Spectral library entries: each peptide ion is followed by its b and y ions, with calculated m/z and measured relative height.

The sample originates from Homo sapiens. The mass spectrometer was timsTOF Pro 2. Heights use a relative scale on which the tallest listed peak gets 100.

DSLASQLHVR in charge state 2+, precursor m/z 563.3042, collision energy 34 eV
1) [652.389, 100%] <y5>
2) [524.330, 75%] <y4>
3) [739.421, 75%] <y6>
4) [810.458, 51%] <y7>
5) [316.150, 34%] <b3>
6) [602.278, 31%] <b6>
7) [852.421, 30%] <b8>
8) [1010.574, 29%] <y9>
9) [274.187, 23%] <y2>
10) [715.362, 21%] <b7>
11) [923.542, 18%] <y8>
12) [387.187, 12%] <b4>
13) [411.246, 6%] <y3>

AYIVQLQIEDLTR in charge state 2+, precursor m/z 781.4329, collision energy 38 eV
1) [874.463, 100%] <y7>
2) [746.404, 72%] <y6>
3) [447.260, 70%] <b4>
4) [987.547, 69%] <y8>
5) [348.192, 64%] <b3>
6) [235.108, 60%] <b2>
7) [575.319, 40%] <b5>
8) [276.167, 36%] <y2>
9) [633.320, 36%] <y5>
10) [1115.605, 32%] <y9>
11) [1214.674, 30%] <y10>
12) [688.403, 29%] <b6>
13) [389.251, 24%] <y3>
14) [504.278, 21%] <y4>
15) [929.545, 12%] <b8>
16) [816.461, 12%] <b7>
17) [1327.758, 11%] <y11>
18) [1058.588, 11%] <b9>

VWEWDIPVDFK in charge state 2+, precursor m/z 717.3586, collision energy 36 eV
1) [409.208, 100%] <y3>
2) [286.155, 59%] <b2>
3) [605.329, 58%] <y5>
4) [294.181, 52%] <y2>
5) [833.440, 52%] <y7>
6) [718.413, 36%] <y6>
7) [415.198, 33%] <b3>
8) [1334.642, 32%] <y10>
9) [716.304, 14%] <b5>
10) [1019.520, 14%] <y8>
11) [829.388, 7%] <b6>
12) [1148.562, 7%] <y9>

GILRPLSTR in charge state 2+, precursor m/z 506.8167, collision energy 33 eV
1) [573.336, 100%] <y5>
2) [284.197, 44%] <b3>
3) [276.167, 37%] <y2>
4) [440.298, 36%] <b4>
5) [729.437, 30%] <y6>
6) [363.199, 23%] <y3>
7) [476.283, 22%] <y4>
8) [650.435, 11%] <b6>
9) [737.467, 5%] <b7>

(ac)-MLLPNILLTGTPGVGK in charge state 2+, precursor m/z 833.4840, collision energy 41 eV
1) [287.142, 100%] <b2>
2) [829.478, 89%] <y9>
3) [497.279, 84%] <b4>
4) [716.394, 76%] <y8>
5) [457.277, 74%] <y5>
6) [942.562, 60%] <y10>
7) [400.226, 52%] <b3>
8) [724.406, 52%] <b6>
9) [611.322, 48%] <b5>
10) [837.490, 39%] <b7>
11) [1055.646, 25%] <y11>
12) [615.346, 25%] <y7>
13) [1266.742, 10%] <y13>

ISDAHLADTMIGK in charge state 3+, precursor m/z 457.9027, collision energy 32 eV
1) [204.134, 100%] <y2>
2) [524.246, 100%] <b5>
3) [924.442, 85%] <b9>
4) [735.371, 50%] <y7>
5) [317.218, 42%] <y3>
6) [664.333, 33%] <y6>

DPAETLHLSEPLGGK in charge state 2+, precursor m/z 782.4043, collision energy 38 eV
1) [413.167, 100%] <b4>
2) [800.451, 97%] <y8>
3) [284.124, 77%] <b3>
4) [764.357, 76%] <b7>
5) [374.240, 75%] <y4>
6) [471.293, 71%] <y5>
7) [687.367, 64%] <y7>
8) [964.473, 62%] <b9>
9) [627.298, 53%] <b6>
10) [1093.516, 47%] <b10>
11) [937.510, 35%] <y9>
12) [261.156, 32%] <y3>
13) [1050.594, 26%] <y10>

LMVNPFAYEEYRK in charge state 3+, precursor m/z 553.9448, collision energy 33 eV
1) [658.817, 100%] <y10++>
2) [595.320, 96%] <y4>
3) [245.132, 83%] <b2>
4) [887.426, 82%] <y6>
5) [601.796, 58%] <y9++>
6) [466.277, 49%] <y3>
7) [1202.584, 40%] <y9>
8) [724.362, 36%] <y5>
9) [1105.531, 35%] <y8>
10) [958.463, 24%] <y7>
11) [555.296, 21%] <b5>
12) [1316.627, 14%] <y10>

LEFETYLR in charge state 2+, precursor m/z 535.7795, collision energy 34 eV
1) [828.425, 100%] <y6>
2) [519.245, 64%] <b4>
3) [681.357, 59%] <y5>
4) [957.468, 55%] <y7>
5) [243.134, 54%] <b2>
6) [451.266, 52%] <y3>
7) [552.314, 48%] <y4>
8) [288.203, 45%] <y2>
9) [783.356, 42%] <b6>

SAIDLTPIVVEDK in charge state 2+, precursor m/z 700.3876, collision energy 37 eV
1) [391.182, 100%] <y3>
2) [1013.588, 88%] <y9>
3) [900.504, 83%] <y8>
4) [387.187, 80%] <b4>
5) [799.456, 66%] <y7>
6) [262.140, 59%] <y2>
7) [702.403, 53%] <y6>
8) [1128.615, 53%] <y10>
9) [589.319, 40%] <y5>
10) [490.251, 36%] <y4>
11) [500.271, 35%] <b5>
12) [1241.699, 29%] <y11>
13) [601.319, 25%] <b6>

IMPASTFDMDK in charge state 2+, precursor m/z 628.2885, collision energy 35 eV
1) [1011.445, 100%] <y9>
2) [500.254, 98%] <b5>
3) [756.323, 83%] <y6>
4) [508.207, 81%] <y4>
5) [342.185, 75%] <b3>
6) [914.392, 73%] <y8>
7) [262.140, 65%] <y2>
8) [655.276, 57%] <y5>
9) [393.180, 56%] <y3>
10) [843.355, 11%] <y7>